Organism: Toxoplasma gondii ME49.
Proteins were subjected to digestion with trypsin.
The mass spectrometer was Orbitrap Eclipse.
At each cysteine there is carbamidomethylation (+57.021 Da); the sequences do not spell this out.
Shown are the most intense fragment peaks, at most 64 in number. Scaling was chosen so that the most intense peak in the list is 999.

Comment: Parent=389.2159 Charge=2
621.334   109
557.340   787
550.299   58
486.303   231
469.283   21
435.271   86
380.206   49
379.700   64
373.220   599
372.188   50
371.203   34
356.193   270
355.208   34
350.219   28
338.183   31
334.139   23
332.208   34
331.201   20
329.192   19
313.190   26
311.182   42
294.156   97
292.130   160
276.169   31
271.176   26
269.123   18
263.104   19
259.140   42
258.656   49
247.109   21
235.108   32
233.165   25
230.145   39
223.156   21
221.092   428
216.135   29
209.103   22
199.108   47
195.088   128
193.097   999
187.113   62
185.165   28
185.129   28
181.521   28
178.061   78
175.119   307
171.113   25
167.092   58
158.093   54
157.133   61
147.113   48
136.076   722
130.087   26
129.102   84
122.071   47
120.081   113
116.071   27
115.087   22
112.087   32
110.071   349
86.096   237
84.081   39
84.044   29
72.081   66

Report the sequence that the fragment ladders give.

In neutral form, the 2+ precursor at m/z 389.2159 has a mass of 776.417 Da.

From a start of water plus a proton (19.018), the y ions read from the C-terminal end:
y1 175.119: +156.101 = R
y2 276.169: +101.050 = T
y3 373.220: +97.051 = P
y4 486.303: +113.083 = L/I
y5 557.340: +71.037 = A
The last y ion falls 220.08 short of MH+, which corresponds to possibly G + Y (order not shown)

b ions, from the N-terminus, starting at a proton (1.007):
b2 221.092: +220.085 = possibly G + Y (order not shown)
b3 292.130: +71.038 = A

These steps get as far as [gap 220.085]ALPTR, leaving the gaps open. L stands for leucine or isoleucine, which have the same mass.

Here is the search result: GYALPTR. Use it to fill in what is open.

220.085 Da is GY, whose residues add up to 220.085.
The peptide's calculated mass is 776.418 Da.

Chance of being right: 0.99
Fragment assignments:
175.119 → y1
276.169 → y2
373.220 → y3
486.303 → y4
557.340 → y5
221.092 → b2
292.130 → b3
158.093 → y1-NH3
259.140 → y2-NH3
355.208 → y3-H2O
356.193 → y3-NH3
193.097 → a2
157.133 → internal AL-CO
171.113 → internal PT-CO
185.129 → internal AL
199.108 → internal PT
235.108 → internal YA
86.096 → immonium L/I
112.087 → immonium R-NH3
136.076 → immonium Y